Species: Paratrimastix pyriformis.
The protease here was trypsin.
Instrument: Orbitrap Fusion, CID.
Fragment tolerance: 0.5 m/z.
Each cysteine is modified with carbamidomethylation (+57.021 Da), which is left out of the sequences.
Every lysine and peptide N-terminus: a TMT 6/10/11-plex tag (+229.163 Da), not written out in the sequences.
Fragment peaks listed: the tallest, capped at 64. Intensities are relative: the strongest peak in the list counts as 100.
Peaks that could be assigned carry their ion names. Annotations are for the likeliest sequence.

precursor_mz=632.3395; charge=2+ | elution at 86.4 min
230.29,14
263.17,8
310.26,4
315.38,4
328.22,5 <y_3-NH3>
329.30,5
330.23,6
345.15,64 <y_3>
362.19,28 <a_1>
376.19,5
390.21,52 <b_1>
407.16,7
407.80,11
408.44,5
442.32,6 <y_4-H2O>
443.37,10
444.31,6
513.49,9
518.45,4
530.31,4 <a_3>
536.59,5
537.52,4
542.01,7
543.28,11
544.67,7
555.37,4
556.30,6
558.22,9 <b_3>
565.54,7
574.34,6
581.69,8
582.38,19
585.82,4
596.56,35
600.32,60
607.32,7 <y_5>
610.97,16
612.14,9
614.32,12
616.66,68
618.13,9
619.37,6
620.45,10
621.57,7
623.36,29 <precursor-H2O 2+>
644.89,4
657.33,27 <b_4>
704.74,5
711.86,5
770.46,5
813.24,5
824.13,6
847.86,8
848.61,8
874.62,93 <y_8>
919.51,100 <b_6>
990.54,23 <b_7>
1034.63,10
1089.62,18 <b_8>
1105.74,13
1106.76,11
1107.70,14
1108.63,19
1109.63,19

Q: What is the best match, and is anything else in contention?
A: CPAVFDAVR
How sure: 99%

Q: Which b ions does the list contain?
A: b1, b3, b4, b6, b7 and b8.

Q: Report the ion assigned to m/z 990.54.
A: What appears at m/z 990.54 is b_7, namely the first 7 residues (CPAVFDA), charge 1+.

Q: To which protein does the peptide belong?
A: Ecotropic viral integration site 5 protein (PAPYR_11138, A0ABQ8U7C1), residues 831 to 839.

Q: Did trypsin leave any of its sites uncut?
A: Zero.